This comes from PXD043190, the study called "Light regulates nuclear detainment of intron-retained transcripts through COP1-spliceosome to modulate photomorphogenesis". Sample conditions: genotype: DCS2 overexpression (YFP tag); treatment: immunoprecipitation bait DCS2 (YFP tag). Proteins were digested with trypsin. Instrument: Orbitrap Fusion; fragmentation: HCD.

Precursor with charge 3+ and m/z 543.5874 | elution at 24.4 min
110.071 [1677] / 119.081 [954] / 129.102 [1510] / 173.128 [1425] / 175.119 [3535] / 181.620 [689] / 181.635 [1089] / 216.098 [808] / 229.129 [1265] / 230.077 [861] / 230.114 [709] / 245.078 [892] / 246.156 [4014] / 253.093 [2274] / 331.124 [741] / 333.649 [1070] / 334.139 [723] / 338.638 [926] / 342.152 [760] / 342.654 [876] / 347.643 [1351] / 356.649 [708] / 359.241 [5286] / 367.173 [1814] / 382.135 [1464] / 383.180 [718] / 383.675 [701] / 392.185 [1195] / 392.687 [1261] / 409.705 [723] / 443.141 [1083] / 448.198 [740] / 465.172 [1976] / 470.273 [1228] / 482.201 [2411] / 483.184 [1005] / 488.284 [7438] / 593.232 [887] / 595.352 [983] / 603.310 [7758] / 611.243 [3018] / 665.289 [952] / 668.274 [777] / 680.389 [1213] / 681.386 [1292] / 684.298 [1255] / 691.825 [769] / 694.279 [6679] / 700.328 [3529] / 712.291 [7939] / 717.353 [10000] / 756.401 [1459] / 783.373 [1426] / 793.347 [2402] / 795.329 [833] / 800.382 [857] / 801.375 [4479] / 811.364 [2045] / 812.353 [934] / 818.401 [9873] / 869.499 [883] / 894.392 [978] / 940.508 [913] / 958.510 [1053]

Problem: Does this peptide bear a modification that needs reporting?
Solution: No reportable modification.

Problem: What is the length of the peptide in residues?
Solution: Residues: 14.

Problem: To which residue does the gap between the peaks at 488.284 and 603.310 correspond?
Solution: Subtraction gives 115.026, which matches the residue mass of aspartate (D) (115.027).

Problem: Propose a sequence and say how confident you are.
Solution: TQHDETVTNDEIAR [0.99]

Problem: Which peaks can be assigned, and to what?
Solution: y6 717.353, y7 818.401, b6 712.291, y5 603.310, y4 488.284, b6-H2O 694.279, y3 359.241, y7-NH3 801.375, y2 246.156, y1 175.119, y12++ 700.328, b5 611.243, b4 482.201, b7-H2O 793.347, int HD 253.093, b7 811.364, b4-NH3 465.172, b3 367.173, immonium H 110.071, int HDE 382.135, b6-H2O++ 347.643, y2-NH3 229.129, a6 684.298, y4-H2O 470.273, int HDET 483.184, b8-H2O 894.392, int DE 245.078, b5-H2O 593.232, int ND 230.077, int TN 216.098, int TND 331.124, b8-NH3++ 448.198, y7++ 409.705, b2 230.114, b6++ 356.649

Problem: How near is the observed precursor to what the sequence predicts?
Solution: The m/z calculates to 543.5885, so the error is -2.1 ppm.

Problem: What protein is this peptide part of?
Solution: S-adenosylmethionine synthase 1 (SAM1, P23686), residues 195 to 208; the same sequence is also encoded elsewhere (other genes: 4).